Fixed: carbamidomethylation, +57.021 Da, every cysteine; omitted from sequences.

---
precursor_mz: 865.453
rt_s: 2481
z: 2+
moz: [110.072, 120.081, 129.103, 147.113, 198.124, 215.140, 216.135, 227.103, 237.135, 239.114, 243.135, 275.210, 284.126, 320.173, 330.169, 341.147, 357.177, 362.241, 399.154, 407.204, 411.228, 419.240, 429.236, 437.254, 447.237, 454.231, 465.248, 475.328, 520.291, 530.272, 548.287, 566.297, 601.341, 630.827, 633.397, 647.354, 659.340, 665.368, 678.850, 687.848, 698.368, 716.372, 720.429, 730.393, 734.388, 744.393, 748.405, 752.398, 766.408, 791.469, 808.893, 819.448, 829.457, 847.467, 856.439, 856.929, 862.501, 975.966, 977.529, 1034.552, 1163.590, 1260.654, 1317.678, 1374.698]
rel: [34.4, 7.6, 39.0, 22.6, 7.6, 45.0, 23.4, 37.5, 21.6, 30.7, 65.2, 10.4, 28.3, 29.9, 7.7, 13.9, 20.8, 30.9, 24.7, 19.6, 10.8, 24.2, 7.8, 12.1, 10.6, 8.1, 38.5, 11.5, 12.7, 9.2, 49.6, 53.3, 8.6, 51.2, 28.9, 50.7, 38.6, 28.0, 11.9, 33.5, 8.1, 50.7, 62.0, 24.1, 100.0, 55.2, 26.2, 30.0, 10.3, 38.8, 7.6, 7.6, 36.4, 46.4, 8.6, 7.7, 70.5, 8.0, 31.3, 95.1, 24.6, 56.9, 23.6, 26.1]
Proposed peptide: LELGGPEGDAASGTISKK 0.99
Mods: none; Chemical formula: C73H124N20O28; Calculated monoisotopic mass: 1728.8894 Da; Share of listed intensity explained: 56%; Cleavages seen: 15 of 17; Source protein: DNA methyltransferase 1-associated protein 1 (DMAP1, Q9NPF5); Location: 11-28; Species: Homo sapiens; Observed mass: 1728.891 Da; Order taken from the database: L1-E2, G13-T14
Matched peaks: y1 147.11, y2 275.21, y3 362.24, y4 475.33, y6 633.40, y7 720.43, y8 791.47, y9 862.50, y10 977.53, y11 1034.55, y12 1163.59, y13 1260.65, y13^2+ 630.83, y14 1317.68, y14^2+ 659.34, y15 1374.70, y15^2+ 687.85, y16^2+ 744.39, b2 243.14, y1-H2O 129.10, y15-H2O^2+ 678.85, a2 215.14, precursor-H2O^2+ 856.44, precursor-NH3^2+ 856.93, int(SK-H2O) 198.12, int(SK) 216.14, int(PE) 227.10, int(GPE) 284.13, int(GGPE) 341.15, int(ELGG) 357.18, int(PEGD) 399.15

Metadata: Origin (species): Homo sapiens. Fragmentation = HCD.